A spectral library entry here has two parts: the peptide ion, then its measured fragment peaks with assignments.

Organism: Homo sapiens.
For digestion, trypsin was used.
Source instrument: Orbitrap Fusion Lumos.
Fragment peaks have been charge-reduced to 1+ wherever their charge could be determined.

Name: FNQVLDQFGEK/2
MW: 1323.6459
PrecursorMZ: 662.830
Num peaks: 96
110.0713 5
120.0808 29 imm(F)
129.1024 4 y1-H2O
133.0859 7
136.0758 7
143.1177 2
147.1129 4 y1
175.1188 3
177.1121 2
178.2952 2
183.1131 2
200.1390 3 internal-QV-CO
217.0967 7
226.0817 1
228.1345 3 internal-QV
234.1231 4 a2
243.1085 6 internal-NQ
245.0918 7 b2-NH3
246.1556 2
249.0519 100
262.1181 21 b2
275.0671 1
279.1449 4
293.0780 30
319.0935 4
323.1466 2
333.1765 9 y3
337.1045 15
342.1758 2 internal-NQV
355.1146 3
363.1205 4
373.1501 6 b3-NH3
381.1302 11
388.2268 2
391.1795 4
399.1413 2
407.1456 3
425.1567 11
427.1967 13
443.1680 3
444.2232 6
451.1721 3
469.1824 6
472.2191 3 b4-NH3
480.2455 10 y4
487.1941 1
489.2442 6 b4
495.1983 2
496.7206 3
503.2569 1
513.2086 7
539.2227 3
548.7997 2
557.2347 6
560.2791 12
583.2492 3
590.2940 2 y5-H2O
591.2771 3 y5-NH3
600.9414 3
601.2672 8
608.3038 13 y5
608.6069 4
628.3767 4
645.2875 56
656.9594 3
659.3466 5
723.3302 39 y6
775.4507 1
779.3459 22
818.4050 1 y7-H2O
822.4066 2
836.4139 93 y7
846.4006 3
863.8756 1
900.9056 2
901.4136 2
928.4853 1
935.4824 57 y8
946.5513 1
953.4929 3
975.4669 7
983.4998 7
1006.3983 6
1045.5306 17 y9-H2O
1046.5145 18 y9-NH3
1063.5404 27 y9
1078.6700 4
1142.5450 5
1153.5833 2
1154.5865 16
1171.5289 4
1177.5826 4 y10
1188.5521 3
1307.6334 3
1576.7175 5
1663.7472 11
Reliability: very high, 99%

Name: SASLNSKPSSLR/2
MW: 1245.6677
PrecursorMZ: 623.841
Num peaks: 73
110.0713 62
111.9253 2
111.9373 2
114.9806 2
129.1019 6
136.0756 25
136.3427 3
146.6132 3
146.8200 3
159.0763 13 b2
173.0918 8
173.6174 3
175.1190 6 y1
195.0761 25
201.0868 8
207.5490 4
230.1127 4
246.0918 4
246.1080 24 b3
248.1610 4
267.1083 5
272.1713 46
273.1343 25
288.5929 4
301.1301 25
302.0989 6
341.1816 8 b4-H2O
349.1607 7
369.1232 4
398.1497 4
409.2294 19
413.2146 21
455.7413 21
478.2062 23
501.2918 13 y9 2+
529.8721 4
535.8026 4 y10-H2O 2+
538.2887 4
542.2526 4 b6-H2O
546.2886 8
553.3126 8
559.3182 100 y5
580.3286 5 y11 2+
607.2817 39
610.3840 4
611.9128 18
614.8362 26 parent-H2O 2+
634.7722 8
673.2590 18
687.4142 9 y6
725.7877 4
774.4462 46 y7
776.8040 6
790.3583 13
790.5992 4
799.7974 4
857.8415 6
871.4593 18 y8-NH3
873.4339 29
888.4879 90 y8
897.1307 4
905.3793 10
963.4694 5
1001.5773 5 y9
1034.4174 9
1051.5271 8
1088.6053 79 y10
1145.4459 4
1197.4882 5
1229.6537 43
1454.5883 14
1569.6238 61
1732.6875 36
Reliability: very high, 99%

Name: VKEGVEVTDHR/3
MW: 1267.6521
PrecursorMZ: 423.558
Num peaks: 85
110.0713 18 imm(H)
120.0805 1
129.1023 74
130.0863 10
130.1590 13
147.1129 18
156.5920 1 y2 2+
157.0969 1
157.1333 5
159.0766 2
167.0925 2
175.1190 11 y1
183.1124 2
185.1281 2
187.0711 2
201.1230 3
204.1345 7
216.1341 2
218.1493 1
226.1546 1
228.1705 2 b2
229.1172 2
233.1643 5
240.1338 6
249.1594 1
266.6346 4
267.1326 7
278.1528 2
283.1763 3
286.1390 5 internal-EGV
302.6820 2
311.1712 8
311.6866 4
312.1770 44 y2
319.1608 6
344.0379 5
345.2252 7
363.1562 100
369.6791 4 y6-H2O 2+
372.0327 12
372.1872 1
396.2603 3
397.1706 3
427.2052 8 y3
441.8281 14
451.7109 4
452.2108 4
456.7303 4 y8 2+
457.2868 4
474.2678 9
486.2191 3
495.2247 4
519.2415 2
521.2504 4 y9 2+
528.2519 42 y4
533.2820 4
536.2877 6
543.2748 2
551.2932 6
560.2569 16
571.8073 1
585.3480 4
594.2556 9
605.3148 4
620.2841 9
627.3196 14 y5
629.3983 6
630.4004 16
632.3486 2
642.3464 8 b6
661.3256 7
708.3394 2
733.4024 2
738.3531 3 y6-H2O
741.4100 1 b7
756.3619 16 y6
788.3657 7
845.2896 3
846.4986 11
912.4531 3 y8
972.4369 6
990.4474 11
1023.4863 10 y9-H2O
1168.5817 12
1267.5994 29
Reliability: very high, 99%